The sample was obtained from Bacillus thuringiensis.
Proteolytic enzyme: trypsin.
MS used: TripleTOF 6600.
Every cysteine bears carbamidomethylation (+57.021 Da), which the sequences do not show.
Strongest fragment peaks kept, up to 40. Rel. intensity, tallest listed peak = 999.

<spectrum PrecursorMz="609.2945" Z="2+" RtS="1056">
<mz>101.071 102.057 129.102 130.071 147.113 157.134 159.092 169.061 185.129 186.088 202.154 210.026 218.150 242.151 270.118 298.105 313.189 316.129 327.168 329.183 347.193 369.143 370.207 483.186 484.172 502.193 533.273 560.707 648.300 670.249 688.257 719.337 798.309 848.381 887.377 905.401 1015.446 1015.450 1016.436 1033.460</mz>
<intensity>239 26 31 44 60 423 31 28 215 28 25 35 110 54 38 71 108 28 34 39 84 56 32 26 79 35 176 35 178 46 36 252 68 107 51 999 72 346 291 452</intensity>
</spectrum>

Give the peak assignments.
* 905.401 = y8
* 1033.460 = y9
* 157.134 = a2
* 1016.436 = y9-NH3
* 719.337 = y6
* 101.071 = imm(Q)
* 185.129 = b2
* 648.300 = y5
* 533.273 = y4
* 218.150 = y2
* 313.189 = b3
* 848.381 = y7
* 347.193 = y3
* 1015.446 = y9-H2O
* 147.113 = y1
* 242.151 = internal LQ
* 329.183 = y3-H2O
* 502.193 = internal EADW
* 370.207 = b4
* 159.092 = imm(W)
* 129.102 = y1-H2O
* 316.129 = internal WE
* 186.088 = internal QG

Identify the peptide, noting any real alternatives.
{"ALQGEADWEAK": "99%"}

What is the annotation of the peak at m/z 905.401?
At m/z 905.401: y8, corresponding to the last 8 residues (GEADWEAK), charge 1+.

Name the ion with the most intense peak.
mz=905.401; ion=y8; description=the last 8 residues (GEADWEAK), charge 1+

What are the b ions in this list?
b2, b3 and b4.